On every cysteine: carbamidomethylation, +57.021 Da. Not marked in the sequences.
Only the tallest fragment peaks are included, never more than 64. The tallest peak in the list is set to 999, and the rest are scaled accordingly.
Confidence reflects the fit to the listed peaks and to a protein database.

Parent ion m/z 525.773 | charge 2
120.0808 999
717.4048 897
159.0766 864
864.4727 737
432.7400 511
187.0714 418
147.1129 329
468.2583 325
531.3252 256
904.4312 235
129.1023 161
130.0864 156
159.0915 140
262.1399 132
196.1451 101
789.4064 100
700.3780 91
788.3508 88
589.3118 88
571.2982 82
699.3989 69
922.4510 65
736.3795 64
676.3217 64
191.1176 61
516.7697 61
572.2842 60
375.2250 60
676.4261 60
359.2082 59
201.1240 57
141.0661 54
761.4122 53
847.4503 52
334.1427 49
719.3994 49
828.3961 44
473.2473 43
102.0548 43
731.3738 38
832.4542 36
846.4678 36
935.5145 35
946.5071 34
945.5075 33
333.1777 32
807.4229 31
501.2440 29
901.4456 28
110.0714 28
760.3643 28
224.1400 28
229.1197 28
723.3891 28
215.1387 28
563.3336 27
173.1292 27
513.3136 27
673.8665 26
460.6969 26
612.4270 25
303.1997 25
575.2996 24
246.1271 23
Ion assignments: y1 +K 147.11, y2 +D 262.14, y3 +L 375.23, y4 +R 531.33, y5 +W 717.40, y5^2 359.21, y6 +F 864.47, y6^2 432.74, y7 +A 935.51, y7^2 468.26, b2 +DA 187.07, b3 +F 334.14, b5 +WR 676.32, b6 +L 789.41, b7 +D 904.43, y1-H2O 129.10, y1-NH3 130.09, y4-H2O 513.31, y5-H2O 699.40, y5-NH3 700.38, y6-H2O 846.47, y6-NH3 847.45, a2 159.08, a6 761.41, parent-H2O^2 516.77, internal LD-CO 201.12, internal LD 229.12, internal WRLD 571.30, immonium F 120.08, immonium W 159.09
Peptide call: DAFWRLDK
Estimated probability: 99%
Modified residues: none; Chemical formula: C49H71N13O13; Theoretical neutral mass: 1049.5294 Da; Bonds covered: 7 of 7; Source protein: Dysferlin (DYSF, O75923); Position in protein: 1890-1897; Observed mass: 1049.531 Da

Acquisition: Taxon: Homo sapiens. Proteolytic enzyme: trypsin. Fragmentation type: HCD.